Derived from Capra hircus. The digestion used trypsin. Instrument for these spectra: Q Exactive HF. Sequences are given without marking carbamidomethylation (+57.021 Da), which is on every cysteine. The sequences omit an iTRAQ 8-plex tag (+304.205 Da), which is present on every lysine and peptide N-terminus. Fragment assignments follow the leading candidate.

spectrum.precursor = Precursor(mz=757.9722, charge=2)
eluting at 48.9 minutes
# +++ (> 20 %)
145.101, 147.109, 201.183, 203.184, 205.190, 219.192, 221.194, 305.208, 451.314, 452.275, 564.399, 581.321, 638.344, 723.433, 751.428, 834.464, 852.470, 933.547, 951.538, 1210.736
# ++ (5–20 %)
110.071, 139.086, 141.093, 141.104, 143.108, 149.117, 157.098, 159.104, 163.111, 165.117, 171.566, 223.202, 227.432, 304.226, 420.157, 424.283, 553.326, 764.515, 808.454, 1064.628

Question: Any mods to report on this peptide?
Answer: No, there is none to report.

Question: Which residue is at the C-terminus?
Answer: It is lysine (K).

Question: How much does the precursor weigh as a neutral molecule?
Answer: Taking the proton mass 1.00728 off the m/z and then multiplying by 2 gives 1513.930 Da.

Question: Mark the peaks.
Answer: 305.208 [whole tag], 424.283 [a(1)], 451.314 [y(1)], 452.275 [b(1)], 553.326 [a(2)], 564.399 [y(2)], 581.321 [b(2)], 638.344 [b(3)], 723.433 [a(4)], 751.428 [b(4)], 764.515 [y(4)], 834.464 [b(5)-H2O], 852.470 [b(5)], 933.547 [b(6)-H2O], 951.538 [b(6)], 1064.628 [b(7)]

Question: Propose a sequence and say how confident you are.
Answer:
1. FEGLTVLK, confident

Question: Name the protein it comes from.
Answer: procollagen-proline 3-dioxygenase (P3H3, A0A452DMK5), residues 502 to 509.

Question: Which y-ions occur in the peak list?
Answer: y1, y2 and y4.

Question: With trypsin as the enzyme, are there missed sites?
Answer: No missed cleavages.